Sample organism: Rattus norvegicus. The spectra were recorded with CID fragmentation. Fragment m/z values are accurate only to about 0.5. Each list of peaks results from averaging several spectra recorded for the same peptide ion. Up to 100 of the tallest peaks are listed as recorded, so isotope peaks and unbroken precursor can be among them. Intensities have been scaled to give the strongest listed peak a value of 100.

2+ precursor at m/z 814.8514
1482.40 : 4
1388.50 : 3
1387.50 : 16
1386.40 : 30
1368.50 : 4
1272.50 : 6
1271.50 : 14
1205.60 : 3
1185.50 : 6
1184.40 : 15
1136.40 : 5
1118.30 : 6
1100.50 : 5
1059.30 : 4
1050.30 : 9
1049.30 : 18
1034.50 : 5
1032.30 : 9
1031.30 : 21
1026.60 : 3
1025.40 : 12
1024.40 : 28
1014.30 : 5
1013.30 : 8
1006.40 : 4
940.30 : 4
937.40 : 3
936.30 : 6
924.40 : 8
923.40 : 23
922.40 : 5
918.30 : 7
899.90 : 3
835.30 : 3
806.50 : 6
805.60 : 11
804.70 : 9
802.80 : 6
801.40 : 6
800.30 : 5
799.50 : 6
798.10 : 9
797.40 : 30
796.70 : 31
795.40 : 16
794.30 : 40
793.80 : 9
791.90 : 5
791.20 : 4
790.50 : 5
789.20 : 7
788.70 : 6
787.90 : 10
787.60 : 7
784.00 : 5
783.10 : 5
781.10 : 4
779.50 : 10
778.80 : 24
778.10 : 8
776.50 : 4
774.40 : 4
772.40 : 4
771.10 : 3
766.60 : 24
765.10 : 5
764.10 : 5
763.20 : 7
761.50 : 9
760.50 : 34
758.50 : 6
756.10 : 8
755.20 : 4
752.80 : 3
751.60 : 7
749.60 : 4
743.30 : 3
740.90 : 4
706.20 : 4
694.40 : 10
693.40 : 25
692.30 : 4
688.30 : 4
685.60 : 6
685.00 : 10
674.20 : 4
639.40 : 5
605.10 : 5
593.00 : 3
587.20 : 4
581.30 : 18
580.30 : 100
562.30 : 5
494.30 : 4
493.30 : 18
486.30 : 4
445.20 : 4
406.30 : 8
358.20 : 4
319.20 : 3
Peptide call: LEDSC(cam)TETISSSGDK [0.99]
Mods: carbamidomethylation on C5
Elemental formula: C63H105N17O31S
Bond coverage: 12 of 14
Protein: A-kinase anchor protein 1, mitochondrial (Akap1, O88884)
Residues: 467-481
Matched peaks: 319.20 -> y3, 406.30 -> y4, 493.30 -> y5, 580.30 -> y6, 693.40 -> y7, 794.30 -> y8, 923.40 -> y9, 1024.40 -> y10, 1184.40 -> y11, 1271.50 -> y12, 1386.40 -> y13, 358.20 -> b3, 445.20 -> b4, 605.10 -> b5, 706.20 -> b6, 835.30 -> b7, 936.30 -> b8, 1049.30 -> b9, 1136.40 -> b10, 1482.40 -> b14, 1006.40 -> y10-H2O, 1368.50 -> y13-H2O, 587.20 -> b5-H2O, 688.30 -> b6-H2O, 918.30 -> b8-H2O, 1031.30 -> b9-H2O, 805.60 -> prec-H2O^2+, 494.30 -> y5 M+1, 581.30 -> y6 M+1, 694.40 -> y7 M+1, 795.40 -> y8 M+1, 924.40 -> y9 M+1, 937.40 -> b8 M+1, 1025.40 -> y10 M+1, 1032.30 -> b9-H2O M+1, 1050.30 -> b9 M+1, 1185.50 -> y11 M+1, 1272.50 -> y12 M+1, 1387.50 -> y13 M+1